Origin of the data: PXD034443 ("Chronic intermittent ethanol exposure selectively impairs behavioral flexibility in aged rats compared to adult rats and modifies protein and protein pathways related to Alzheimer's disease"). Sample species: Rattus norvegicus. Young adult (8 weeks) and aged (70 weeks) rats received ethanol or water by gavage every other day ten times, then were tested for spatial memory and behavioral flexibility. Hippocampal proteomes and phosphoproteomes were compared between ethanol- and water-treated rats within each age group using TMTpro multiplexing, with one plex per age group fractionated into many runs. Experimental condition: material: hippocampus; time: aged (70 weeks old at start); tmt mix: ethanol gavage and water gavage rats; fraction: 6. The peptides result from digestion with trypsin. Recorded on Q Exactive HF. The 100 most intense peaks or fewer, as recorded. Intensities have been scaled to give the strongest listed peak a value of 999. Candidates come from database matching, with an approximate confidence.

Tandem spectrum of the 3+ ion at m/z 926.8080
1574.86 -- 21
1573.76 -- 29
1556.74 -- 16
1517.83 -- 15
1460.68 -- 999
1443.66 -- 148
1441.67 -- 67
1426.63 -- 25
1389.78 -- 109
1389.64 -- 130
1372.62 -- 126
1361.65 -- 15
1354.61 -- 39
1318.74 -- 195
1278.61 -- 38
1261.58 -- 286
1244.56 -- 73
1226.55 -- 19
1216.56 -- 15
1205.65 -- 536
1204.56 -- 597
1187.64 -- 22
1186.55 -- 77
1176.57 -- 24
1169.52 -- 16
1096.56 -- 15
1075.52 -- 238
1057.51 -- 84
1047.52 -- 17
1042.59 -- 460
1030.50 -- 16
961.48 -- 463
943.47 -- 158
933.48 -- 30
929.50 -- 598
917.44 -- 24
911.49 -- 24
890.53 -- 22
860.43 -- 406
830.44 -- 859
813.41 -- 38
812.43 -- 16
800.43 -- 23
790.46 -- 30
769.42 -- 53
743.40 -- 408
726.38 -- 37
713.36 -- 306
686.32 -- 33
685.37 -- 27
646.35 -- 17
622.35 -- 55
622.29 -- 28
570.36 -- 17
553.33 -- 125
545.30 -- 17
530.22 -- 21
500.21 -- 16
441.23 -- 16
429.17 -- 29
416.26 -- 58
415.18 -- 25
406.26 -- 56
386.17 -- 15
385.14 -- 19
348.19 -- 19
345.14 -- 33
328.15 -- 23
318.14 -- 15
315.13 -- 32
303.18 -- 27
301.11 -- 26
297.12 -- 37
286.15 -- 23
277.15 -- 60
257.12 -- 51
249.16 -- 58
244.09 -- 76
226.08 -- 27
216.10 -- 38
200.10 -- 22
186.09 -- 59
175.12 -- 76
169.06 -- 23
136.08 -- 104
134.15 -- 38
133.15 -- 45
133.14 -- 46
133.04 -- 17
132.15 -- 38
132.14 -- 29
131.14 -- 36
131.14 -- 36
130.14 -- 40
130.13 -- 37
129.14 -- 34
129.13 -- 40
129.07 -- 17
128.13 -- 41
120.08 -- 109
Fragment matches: y1+ 175.12; y2+ 303.18; y3+ 416.26; y4+ 545.30; y5+ 646.35; y6+ 743.40; y7+ 830.44; y8+ 929.50; y9+ 1042.59; y10+ 1205.65; y11+ 1318.74; y12+ 1389.78; y13+ 1517.83; y14+ 1574.86; b1+ 406.26; b2+ 553.33; b3+ 713.36; b4+ 860.43; b5+ 961.48; b6+ 1075.52; b7+ 1204.56; b8+ 1261.58; b9+ 1389.64; b10+ 1460.68; b11+ 1573.76; y2-NH3+ 286.15; y6-NH3+ 726.38; y7-H2O+ 812.43; y7-NH3+ 813.41; y8-H2O+ 911.49; y10-H2O+ 1187.64; b5-H2O+ 943.47; b6-H2O+ 1057.51; b7-H2O+ 1186.55; b8-NH3+ 1244.56; b9-NH3+ 1372.62; b10-NH3+ 1443.66; b11-NH3+ 1556.74; a3+ 685.37; a5+ 933.48; a6+ 1047.52; a7+ 1176.57; a9+ 1361.65; int(GQ) 186.09; int(QA) 200.10; int(TN) 216.10; int(NE-H2O) 226.08; int(NE) 244.09; int(LY-CO) 249.16; int(GQA) 257.12; int(LY) 277.15; int(EGQ-H2O) 297.12; int(NEG) 301.11; int(EGQ) 315.13; int(PTE) 328.15; int(TNE) 345.14; int(ALY) 348.19; int(EGQA) 386.17; int(SPTE) 415.18; int(NEGQ) 429.17; int(PTEI) 441.23; imm F 120.08; imm C(cam) 133.04; imm Y 136.08; reporter 128.13; reporter 129.13; reporter 129.14; reporter 130.13; reporter 130.14; reporter 131.14; reporter 131.14; reporter 132.14; reporter 132.15; reporter 133.14; reporter 133.15; reporter 134.15
Best hit: [TMTpro]-TFC[Carbamidomethyl]FTNEGQALYLVSPTEIQR (prob. 99%)
Mass error: +0.1 ppm
Intensity explained: 94%
Backbone bonds with an ion: 20 of 20
Protein: Syntaxin binding protein 5L (Stxbp5l, D3ZU84)
Organism: Rattus norvegicus
Measured neutral mass: 2777.402 Da
Stretches of unproven order: none